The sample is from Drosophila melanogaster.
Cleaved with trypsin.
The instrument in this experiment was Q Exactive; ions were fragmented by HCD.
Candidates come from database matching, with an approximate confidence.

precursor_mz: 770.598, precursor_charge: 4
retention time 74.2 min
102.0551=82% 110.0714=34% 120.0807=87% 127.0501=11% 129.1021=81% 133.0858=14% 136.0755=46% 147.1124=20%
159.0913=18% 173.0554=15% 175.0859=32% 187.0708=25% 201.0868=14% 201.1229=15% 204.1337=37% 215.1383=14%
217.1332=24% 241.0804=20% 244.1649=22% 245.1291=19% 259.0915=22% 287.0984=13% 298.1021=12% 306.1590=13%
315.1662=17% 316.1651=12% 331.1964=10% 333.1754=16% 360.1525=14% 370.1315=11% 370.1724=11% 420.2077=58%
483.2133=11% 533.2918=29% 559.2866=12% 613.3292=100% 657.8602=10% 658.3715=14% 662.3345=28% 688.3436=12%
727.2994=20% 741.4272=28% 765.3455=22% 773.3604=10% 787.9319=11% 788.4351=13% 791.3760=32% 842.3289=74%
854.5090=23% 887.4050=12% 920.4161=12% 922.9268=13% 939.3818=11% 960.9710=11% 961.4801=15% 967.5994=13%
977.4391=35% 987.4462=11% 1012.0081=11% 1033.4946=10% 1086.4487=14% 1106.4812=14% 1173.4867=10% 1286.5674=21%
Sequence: DYRYEDPFSIKDPFAEEGEEELSEGK [99%]
PTMs: none | Monoisotopic mass: 3078.3618 Da | Source protein: Epidermal growth factor receptor pathway substrate clone 15, isoform A (Eps-15, Q9W111) | Species: Drosophila melanogaster | Observed mass: 3078.363 Da
Labelled peaks:
immonium E: 102.0551
immonium F: 120.0807
y1-H2O: 129.1021
immonium Y: 136.0755
y1: 147.1124
internal EG: 187.0708
internal AE: 201.0868
internal SI: 201.1229
y2: 204.1337
internal PF-CO: 217.1332
internal EE-H2O: 241.0804
internal PF: 245.1291
internal EE: 259.0915
y3-H2O: 315.1662
internal PFA: 316.1651
y3: 333.1754
internal DPF: 360.1525
y4: 420.2077
y5: 533.2918
y6: 662.3345
b5: 727.2994
b12(2+): 765.3455
y7-H2O: 773.3604
y7: 791.3760
b6: 842.3289
b14(2+): 887.4050
y8: 920.4161
b15(2+): 922.9268
b7: 939.3818
y9: 977.4391
b16(2+): 987.4462
b8: 1086.4487
y10: 1106.4812
b9: 1173.4867
b10: 1286.5674